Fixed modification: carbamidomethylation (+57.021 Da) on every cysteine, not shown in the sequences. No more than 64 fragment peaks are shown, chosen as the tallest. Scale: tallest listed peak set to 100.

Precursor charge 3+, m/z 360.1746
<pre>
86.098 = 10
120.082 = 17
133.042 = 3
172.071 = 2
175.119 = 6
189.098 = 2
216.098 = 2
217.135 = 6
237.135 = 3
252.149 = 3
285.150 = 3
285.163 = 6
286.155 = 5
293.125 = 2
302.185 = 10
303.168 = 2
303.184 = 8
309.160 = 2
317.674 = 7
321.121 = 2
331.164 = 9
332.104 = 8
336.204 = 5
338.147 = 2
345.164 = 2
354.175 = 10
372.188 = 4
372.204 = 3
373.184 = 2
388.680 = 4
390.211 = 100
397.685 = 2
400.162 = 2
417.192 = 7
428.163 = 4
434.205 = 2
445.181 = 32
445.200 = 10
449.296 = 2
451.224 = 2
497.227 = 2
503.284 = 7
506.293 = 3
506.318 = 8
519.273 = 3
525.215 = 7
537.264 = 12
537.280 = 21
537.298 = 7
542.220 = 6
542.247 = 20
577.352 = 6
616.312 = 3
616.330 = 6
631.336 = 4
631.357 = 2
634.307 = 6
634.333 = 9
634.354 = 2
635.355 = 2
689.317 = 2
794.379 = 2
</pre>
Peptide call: IGNCPFSQR - 0.99
Chemical formula: C45H71N15O14S; Error: -0.5 ppm; Order taken from the database: I1-N3, S7-Q8
Marked peaks:
<pre>
86.098 = 10 "imm L/I"
120.082 = 17 "imm F"
133.042 = 3 "imm C(cam)"
172.071 = 2 "int GN"
175.119 = 6 "y1"
189.098 = 2 "unassigned"
216.098 = 2 "int SQ"
217.135 = 6 "unassigned"
237.135 = 3 "unassigned"
252.149 = 3 "unassigned"
285.150 = 3 "b3"
285.163 = 6 "unassigned"
286.155 = 5 "y2-NH3"
293.125 = 2 "unassigned"
302.185 = 10 "unassigned"
303.168 = 2 "unassigned"
303.184 = 8 "unassigned"
309.160 = 2 "y5-NH3²⁺"
317.674 = 7 "y5²⁺"
321.121 = 2 "unassigned"
331.164 = 9 "unassigned"
332.104 = 8 "int GNC"
336.204 = 5 "unassigned"
338.147 = 2 "unassigned"
345.164 = 2 "unassigned"
354.175 = 10 "precursor-H2O³⁺"
372.188 = 4 "unassigned"
372.204 = 3 "y3-H2O"
373.184 = 2 "y3-NH3"
388.680 = 4 "y6-H2O²⁺"
390.211 = 100 "y3"
397.685 = 2 "y6²⁺"
400.162 = 2 "unassigned"
417.192 = 7 "a4"
428.163 = 4 "b4-NH3"
434.205 = 2 "unassigned"
445.181 = 32 "b4"
445.200 = 10 "unassigned"
449.296 = 2 "unassigned"
451.224 = 2 "unassigned"
497.227 = 2 "unassigned"
503.284 = 7 "unassigned"
506.293 = 3 "unassigned"
506.318 = 8 "unassigned"
519.273 = 3 "y4-H2O"
525.215 = 7 "b5-NH3"
537.264 = 12 "unassigned"
537.280 = 21 "y4"
537.298 = 7 "unassigned"
542.220 = 6 "unassigned"
542.247 = 20 "b5"
577.352 = 6 "unassigned"
616.312 = 3 "y5-H2O"
616.330 = 6 "unassigned"
631.336 = 4 "unassigned"
631.357 = 2 "unassigned"
634.307 = 6 "unassigned"
634.333 = 9 "y5"
634.354 = 2 "unassigned"
635.355 = 2 "unassigned"
689.317 = 2 "b6"
794.379 = 2 "unassigned"
</pre>

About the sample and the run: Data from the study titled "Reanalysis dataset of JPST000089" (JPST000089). Sample organism: Homo sapiens. Protease used: trypsin. MS used: TripleTOF 5600.